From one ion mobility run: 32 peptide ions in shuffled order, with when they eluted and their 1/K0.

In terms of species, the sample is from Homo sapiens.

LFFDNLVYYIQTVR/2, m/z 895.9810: 94.1 min, 1/K0 1.099
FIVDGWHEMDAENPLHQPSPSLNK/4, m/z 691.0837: 70.8 min, 1/K0 0.935
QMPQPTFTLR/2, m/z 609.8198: 54.5 min, 1/K0 0.914
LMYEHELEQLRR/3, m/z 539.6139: 45.6 min, 1/K0 0.810
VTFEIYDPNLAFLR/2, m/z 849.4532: 87.5 min, 1/K0 1.069
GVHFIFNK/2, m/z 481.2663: 35.9 min, 1/K0 0.817
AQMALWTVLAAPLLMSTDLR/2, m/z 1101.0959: 95.3 min, 1/K0 1.245
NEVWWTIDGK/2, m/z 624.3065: 67.8 min, 1/K0 0.907
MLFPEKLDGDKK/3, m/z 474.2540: 32.6 min, 1/K0 0.775
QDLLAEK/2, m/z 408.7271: 17.0 min, 1/K0 0.762
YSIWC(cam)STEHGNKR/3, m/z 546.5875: 17.3 min, 1/K0 0.816
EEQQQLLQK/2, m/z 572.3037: 14.3 min, 1/K0 0.890
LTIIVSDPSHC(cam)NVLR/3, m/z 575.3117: 57.7 min, 1/K0 0.837
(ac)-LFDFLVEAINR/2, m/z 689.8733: 95.4 min, 1/K0 1.012
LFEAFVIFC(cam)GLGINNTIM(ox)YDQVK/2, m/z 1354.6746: 87.5 min, 1/K0 1.382
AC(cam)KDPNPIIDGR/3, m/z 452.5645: 15.7 min, 1/K0 0.831
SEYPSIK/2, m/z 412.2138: 17.5 min, 1/K0 0.767
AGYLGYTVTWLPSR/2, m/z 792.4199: 79.0 min, 1/K0 1.081
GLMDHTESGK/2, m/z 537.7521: 8.6 min, 1/K0 0.867
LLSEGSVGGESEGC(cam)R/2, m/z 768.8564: 23.7 min, 1/K0 0.999
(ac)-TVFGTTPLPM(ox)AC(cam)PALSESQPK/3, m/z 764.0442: 50.4 min, 1/K0 0.908
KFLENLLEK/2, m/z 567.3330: 51.3 min, 1/K0 0.912
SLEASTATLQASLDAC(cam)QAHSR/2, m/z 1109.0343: 54.7 min, 1/K0 1.382
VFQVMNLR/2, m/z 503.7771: 54.7 min, 1/K0 0.848
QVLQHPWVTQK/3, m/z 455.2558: 26.4 min, 1/K0 0.793
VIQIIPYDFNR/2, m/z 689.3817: 75.1 min, 1/K0 0.965
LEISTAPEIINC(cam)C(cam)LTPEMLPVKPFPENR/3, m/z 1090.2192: 86.4 min, 1/K0 1.065
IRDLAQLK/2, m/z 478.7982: 18.6 min, 1/K0 0.849
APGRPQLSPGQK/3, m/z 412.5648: 8.5 min, 1/K0 0.744
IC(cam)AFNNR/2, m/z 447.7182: 13.2 min, 1/K0 0.796
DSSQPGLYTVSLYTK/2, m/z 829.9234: 66.2 min, 1/K0 1.063
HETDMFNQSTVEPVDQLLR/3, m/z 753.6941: 73.1 min, 1/K0 0.892